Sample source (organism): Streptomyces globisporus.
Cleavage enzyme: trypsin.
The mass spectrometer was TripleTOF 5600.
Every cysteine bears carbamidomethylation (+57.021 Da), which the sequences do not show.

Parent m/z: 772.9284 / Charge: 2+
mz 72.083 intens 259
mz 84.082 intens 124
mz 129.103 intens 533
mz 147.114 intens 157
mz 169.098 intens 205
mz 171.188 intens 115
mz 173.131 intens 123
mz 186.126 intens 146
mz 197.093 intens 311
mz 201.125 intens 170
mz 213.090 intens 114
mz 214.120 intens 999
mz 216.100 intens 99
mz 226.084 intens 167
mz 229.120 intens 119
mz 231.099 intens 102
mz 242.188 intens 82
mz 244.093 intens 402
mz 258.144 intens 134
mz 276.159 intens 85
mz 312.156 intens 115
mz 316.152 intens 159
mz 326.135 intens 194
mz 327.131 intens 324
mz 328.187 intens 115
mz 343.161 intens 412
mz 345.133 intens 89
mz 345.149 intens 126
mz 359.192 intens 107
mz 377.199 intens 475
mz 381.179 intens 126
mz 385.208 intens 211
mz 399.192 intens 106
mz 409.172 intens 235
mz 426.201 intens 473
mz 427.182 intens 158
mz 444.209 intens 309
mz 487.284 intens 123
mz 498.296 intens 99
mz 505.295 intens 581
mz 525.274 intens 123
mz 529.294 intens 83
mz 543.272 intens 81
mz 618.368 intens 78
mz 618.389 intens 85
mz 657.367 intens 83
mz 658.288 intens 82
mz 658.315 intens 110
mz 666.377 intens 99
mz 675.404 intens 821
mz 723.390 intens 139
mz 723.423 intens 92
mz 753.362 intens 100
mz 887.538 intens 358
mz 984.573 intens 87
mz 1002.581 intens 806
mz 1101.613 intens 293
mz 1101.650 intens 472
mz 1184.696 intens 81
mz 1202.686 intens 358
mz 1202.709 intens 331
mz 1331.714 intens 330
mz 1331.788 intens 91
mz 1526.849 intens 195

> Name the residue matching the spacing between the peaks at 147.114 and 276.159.
Here the gap is 129.045, a match for glutamate (E) with its residue mass of 129.043.

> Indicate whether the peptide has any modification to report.
Modifications to report: none.

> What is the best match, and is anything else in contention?
#1 VNETVDIVGIKTEK	confident

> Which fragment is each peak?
{"147.114": "y1 +K", "276.159": "y2 +E", "377.199": "y3 +T", "505.295": "y4 +K", "618.389": "y5 +I", "675.404": "y6 +G", "1002.581": "y9 +DIV", "1101.650": "y10 +V", "1202.709": "y11 +T", "666.377": "y12++ +E", "723.390": "y13++ +N", "214.120": "b2 +VN", "343.161": "b3 +E", "444.209": "b4 +T", "543.272": "b5 +V", "658.315": "b6 +D", "129.103": "y1-H2O", "258.144": "y2-H2O", "359.192": "y3-H2O", "487.284": "y4-H2O", "984.573": "y9-H2O", "1184.696": "y11-H2O", "657.367": "y12-H2O++", "197.093": "b2-NH3", "326.135": "b3-NH3", "426.201": "b4-H2O", "427.182": "b4-NH3", "525.274": "b5-H2O", "186.126": "a2", "201.125": "internal TV", "216.100": "internal NE-CO", "226.084": "internal NE-H2O", "229.120": "internal DI", "231.099": "internal ET", "242.188": "internal IK", "244.093": "internal NE", "316.152": "internal TVD", "328.187": "internal VDI", "385.208": "internal DIVG", "72.083": "immonium V", "84.082": "immonium K-NH3"}

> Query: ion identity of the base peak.
The m/z 214.120 peak is b2, meaning the first 2 residues (VN), charge 1+.

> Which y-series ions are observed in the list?
y1, y2, y3, y4, y5, y6, y9, y10, y11, y12 and y13.

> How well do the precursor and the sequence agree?
From the calculated m/z, 772.9301, an error of -2.3 ppm follows.

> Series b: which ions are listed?
b2, b3, b4, b5 and b6.